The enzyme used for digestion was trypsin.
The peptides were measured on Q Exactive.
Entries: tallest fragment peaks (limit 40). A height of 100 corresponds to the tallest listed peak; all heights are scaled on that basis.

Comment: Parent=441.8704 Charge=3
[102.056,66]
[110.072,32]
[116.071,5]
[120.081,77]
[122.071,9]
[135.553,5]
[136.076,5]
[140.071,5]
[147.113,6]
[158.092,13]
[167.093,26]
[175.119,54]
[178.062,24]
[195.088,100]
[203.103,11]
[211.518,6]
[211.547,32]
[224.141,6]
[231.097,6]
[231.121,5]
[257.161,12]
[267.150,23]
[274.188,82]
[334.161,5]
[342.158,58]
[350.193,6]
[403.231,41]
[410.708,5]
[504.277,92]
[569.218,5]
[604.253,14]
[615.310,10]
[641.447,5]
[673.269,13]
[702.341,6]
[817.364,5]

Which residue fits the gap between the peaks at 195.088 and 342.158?
The match is phenylalanine (F): gap 147.070, residue mass 147.068.

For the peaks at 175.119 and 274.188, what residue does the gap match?
The match is valine (V): gap 99.069, residue mass 99.068.

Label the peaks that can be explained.
175.119 = y1+; 274.188 = y2+; 403.231 = y3+; 504.277 = y4+; 195.088 = b2+; 342.158 = b3+; 604.253 = b5+; 158.092 = y1-NH3+; 257.161 = y2-NH3+; 615.310 = y5-H2O+; 702.341 = y6-H2O+; 817.364 = y7-H2O+; 673.269 = b6-H2O+; 167.093 = a2+; 203.103 = ET-CO internal; 231.097 = ET internal; 102.056 = imm. E; 110.072 = imm. H; 120.081 = imm. F

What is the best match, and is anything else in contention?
{"GHFFDSETEVR": "99%"}

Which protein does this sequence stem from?
Oligosaccharides import ATP-binding protein MsmX (msmX, P94360), residues 353 to 363.

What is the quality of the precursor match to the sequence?
The calculated value is m/z 441.8703, and the resulting error is +0.2 ppm.

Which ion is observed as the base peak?
The ion b2+ accounts for m/z 195.088: the first 2 residues (GH), charge 1+.

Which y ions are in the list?
y1, y2, y3 and y4.